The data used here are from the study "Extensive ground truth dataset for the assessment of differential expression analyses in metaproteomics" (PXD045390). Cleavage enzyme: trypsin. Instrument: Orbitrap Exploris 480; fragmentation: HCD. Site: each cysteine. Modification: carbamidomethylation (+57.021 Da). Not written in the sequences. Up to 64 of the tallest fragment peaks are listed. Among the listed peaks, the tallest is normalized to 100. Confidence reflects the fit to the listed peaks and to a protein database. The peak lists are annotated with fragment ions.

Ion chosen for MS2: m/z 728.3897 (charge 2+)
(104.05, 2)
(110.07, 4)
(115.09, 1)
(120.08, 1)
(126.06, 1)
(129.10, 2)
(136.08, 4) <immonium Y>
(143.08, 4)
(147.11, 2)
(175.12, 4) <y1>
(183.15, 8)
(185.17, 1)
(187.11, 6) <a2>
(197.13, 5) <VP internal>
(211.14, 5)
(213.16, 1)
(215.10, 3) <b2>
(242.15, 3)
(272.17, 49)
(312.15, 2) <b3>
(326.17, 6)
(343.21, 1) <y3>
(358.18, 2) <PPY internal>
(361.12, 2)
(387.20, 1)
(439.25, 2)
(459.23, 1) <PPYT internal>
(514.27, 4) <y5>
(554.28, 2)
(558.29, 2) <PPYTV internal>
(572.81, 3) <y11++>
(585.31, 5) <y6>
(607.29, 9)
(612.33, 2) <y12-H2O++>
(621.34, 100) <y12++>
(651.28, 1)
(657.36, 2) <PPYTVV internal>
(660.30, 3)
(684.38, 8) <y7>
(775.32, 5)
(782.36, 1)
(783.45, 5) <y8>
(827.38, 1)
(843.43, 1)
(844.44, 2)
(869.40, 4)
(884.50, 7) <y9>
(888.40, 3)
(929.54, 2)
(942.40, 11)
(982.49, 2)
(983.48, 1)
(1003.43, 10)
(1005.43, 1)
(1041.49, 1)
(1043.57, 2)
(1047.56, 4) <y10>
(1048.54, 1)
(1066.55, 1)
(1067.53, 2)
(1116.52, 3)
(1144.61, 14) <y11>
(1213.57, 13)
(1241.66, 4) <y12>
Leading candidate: DVPPYTVVAGNPAR
Conf.: fairly confident
PTMs: none
Chemical formula: C65H102N18O20
Calculated mass: 1454.7518 Da
Precursor error: +9.0 ppm
Intensity explained: 51%
Bonds covered: 10 of 13
Measured neutral mass: 1454.765 Da
Residues whose order the peaks leave open: D1-V2, G10-N11, P12-A13